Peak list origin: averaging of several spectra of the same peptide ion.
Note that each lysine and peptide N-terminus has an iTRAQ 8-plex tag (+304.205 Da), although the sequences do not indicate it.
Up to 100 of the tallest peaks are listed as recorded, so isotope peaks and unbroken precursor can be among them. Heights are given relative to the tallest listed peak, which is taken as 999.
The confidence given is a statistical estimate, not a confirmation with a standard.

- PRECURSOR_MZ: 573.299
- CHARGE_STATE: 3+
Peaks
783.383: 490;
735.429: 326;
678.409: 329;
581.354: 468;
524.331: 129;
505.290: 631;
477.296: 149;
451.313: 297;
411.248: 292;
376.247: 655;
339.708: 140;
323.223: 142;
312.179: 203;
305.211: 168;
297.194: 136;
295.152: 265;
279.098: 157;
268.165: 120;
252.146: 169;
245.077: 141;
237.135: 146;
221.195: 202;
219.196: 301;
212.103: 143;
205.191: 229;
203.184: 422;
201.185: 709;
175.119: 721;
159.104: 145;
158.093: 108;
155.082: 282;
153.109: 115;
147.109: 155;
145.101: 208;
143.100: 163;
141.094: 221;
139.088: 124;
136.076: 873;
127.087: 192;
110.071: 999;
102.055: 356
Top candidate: AEYDEAGPGIVHR - very high
Calculated monoisotopic mass: 1716.8738 Da; Share of listed intensity explained: 69%
Fragment assignments:
- 110.071: imm H
- 136.076: imm Y
- 175.119: y1
- 376.247: b1
- 505.290: b2
- 783.383: b4
- 581.354: y5
- 102.055: imm E
- 678.409: y6
- 735.429: y7
- 411.248: y3
- 155.082: internal-GP
- 295.152: y2-NH3
- 312.179: y2
- 127.087: internal-GP-CO
- 305.211: intact tag
- 279.098: internal-YD
- 477.296: a2
- 237.135: internal-VH
- 212.103: internal-GPG
- 245.077: internal-DE
- 339.708: y6++
- 524.331: y4
- 268.165: internal-PGI
- 158.093: y1-NH3

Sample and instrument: The sample analysed here came from Arabidopsis thaliana. The method of fragmentation was HCD.